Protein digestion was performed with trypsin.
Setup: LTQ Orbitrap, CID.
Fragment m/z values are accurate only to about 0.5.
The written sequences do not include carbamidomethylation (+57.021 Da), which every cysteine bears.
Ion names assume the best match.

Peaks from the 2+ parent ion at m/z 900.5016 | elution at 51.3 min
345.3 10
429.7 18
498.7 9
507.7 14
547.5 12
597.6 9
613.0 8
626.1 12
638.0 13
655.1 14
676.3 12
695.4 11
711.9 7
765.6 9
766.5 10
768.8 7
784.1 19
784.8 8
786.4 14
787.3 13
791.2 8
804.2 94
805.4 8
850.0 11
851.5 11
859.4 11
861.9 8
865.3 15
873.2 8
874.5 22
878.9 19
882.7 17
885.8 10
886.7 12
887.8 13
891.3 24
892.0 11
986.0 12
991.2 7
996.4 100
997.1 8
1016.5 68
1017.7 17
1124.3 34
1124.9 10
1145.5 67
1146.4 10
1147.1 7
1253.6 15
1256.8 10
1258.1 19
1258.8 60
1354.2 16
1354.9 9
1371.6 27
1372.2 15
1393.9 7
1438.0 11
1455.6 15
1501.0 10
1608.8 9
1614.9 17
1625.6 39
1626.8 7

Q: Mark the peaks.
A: 676.3 y6 | 804.2 y7 | 1016.5 y9 | 1145.5 y10 | 1258.8 y11 | 1371.6 y12 | 1614.9 y14 | 655.1 b6 | 784.1 b7 | 996.4 b9 | 498.7 b9++ | 1124.3 b10 | 1253.6 b11 | 1455.6 b13 | 1625.6 b15 | 638.0 b6-NH3 | 891.3 parent-H2O++ | 805.4 y7 isotope | 1146.4 y10 isotope | 1626.8 b15 isotope

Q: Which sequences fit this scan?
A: GKNELLELVQETTGLR (confident)

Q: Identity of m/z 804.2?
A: You are looking at y7 at m/z 804.2, which corresponds to the last 7 residues (QETTGLR), charge 1+.

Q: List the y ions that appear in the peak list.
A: y6, y7, y9, y10, y11, y12 and y14.